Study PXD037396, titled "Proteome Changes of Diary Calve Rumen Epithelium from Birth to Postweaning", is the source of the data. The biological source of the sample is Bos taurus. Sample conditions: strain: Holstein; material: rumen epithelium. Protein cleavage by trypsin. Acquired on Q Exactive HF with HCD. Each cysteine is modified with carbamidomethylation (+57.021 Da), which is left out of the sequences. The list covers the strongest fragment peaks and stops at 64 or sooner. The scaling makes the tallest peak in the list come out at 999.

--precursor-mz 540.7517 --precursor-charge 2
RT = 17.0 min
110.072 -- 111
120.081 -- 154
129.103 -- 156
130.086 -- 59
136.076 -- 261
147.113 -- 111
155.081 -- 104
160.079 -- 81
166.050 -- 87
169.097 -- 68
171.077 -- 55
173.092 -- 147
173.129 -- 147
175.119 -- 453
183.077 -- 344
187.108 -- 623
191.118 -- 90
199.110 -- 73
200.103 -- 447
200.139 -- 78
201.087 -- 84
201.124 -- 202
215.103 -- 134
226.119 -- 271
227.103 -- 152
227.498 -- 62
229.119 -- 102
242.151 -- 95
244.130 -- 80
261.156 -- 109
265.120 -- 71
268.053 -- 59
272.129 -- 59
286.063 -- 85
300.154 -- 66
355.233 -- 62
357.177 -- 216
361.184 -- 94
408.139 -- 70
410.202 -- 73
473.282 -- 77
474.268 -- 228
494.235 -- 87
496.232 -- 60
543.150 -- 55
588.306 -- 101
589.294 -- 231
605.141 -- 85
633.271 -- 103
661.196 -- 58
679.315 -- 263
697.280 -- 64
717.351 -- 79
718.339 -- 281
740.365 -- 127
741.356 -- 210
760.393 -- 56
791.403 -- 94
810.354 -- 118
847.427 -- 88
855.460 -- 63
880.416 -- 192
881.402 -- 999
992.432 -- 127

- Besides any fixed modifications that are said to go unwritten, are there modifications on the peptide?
  Yes, modified as follows: deamidation on N8.

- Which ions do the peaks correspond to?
  175.119: y1+ +R, 361.184: y3+ +AN(deam), 474.268: y4+ +I, 589.294: y5+ +D, 718.339: y6+ +E, 881.402: y7+ +Y, 200.103: b2+ +AQ, 992.432: y8-NH3+, 496.232: y8-H2O++, 183.077: b2-NH3+, 300.154: internal DIA, 408.139: internal YED, 136.076: imm. Y

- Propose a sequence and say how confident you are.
  - AQYEDIAN(deam)R [0.99]

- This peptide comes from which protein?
  Keratin, type II cytoskeletal 5 (KRT5, Q5XQN5), residues 345 to 353; it is shared, with other genes numbering 1.

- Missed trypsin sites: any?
  Count: 0.

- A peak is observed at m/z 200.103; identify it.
  The ion at m/z 200.103 is b2+, corresponding to the first 2 residues (AQ), charge 1+.